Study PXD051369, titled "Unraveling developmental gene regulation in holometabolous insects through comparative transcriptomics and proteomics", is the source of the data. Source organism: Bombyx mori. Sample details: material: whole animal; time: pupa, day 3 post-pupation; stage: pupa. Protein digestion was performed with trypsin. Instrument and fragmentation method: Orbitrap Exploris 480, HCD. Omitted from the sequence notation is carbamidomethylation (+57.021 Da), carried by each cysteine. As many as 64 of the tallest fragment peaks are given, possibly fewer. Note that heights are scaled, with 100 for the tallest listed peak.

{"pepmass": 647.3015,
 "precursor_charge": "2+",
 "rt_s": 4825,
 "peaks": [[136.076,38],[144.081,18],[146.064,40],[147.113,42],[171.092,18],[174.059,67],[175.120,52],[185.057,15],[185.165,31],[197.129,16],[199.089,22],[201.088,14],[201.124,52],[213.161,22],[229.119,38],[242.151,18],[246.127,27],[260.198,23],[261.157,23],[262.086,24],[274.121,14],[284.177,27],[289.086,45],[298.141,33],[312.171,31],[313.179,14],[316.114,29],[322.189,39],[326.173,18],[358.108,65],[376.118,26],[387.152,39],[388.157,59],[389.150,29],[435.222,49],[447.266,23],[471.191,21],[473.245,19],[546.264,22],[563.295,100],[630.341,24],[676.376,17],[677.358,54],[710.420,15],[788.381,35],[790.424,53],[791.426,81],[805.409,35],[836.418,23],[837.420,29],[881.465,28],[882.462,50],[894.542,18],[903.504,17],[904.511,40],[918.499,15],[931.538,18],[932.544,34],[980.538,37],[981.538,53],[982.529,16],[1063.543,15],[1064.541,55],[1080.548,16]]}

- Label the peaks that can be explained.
  147.113 = y1 +K; 261.157 = y2 +N; 435.222 = y4 +SS; 805.409 = y7 +QLE; 918.499 = y8 +L; 174.059 = b1 +[Acetyl]-M; 289.086 = b2 +D; 376.118 = b3 +S; 274.121 = y5-NH3++; 788.381 = y7-NH3; 358.108 = b3-H2O; 471.191 = b4-H2O; 146.064 = a1

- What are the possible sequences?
  [Acetyl]-MDSLQLESSNK [confident, 99%]

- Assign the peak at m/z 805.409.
  At m/z 805.409 the ion is y7, which denotes the last 7 residues (QLESSNK), charge 1+.

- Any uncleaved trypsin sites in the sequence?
  No missed sites.

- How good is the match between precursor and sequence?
  m/z (calc) = 647.3032; error = -2.6 ppm.

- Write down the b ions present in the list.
  b1, b2 and b3.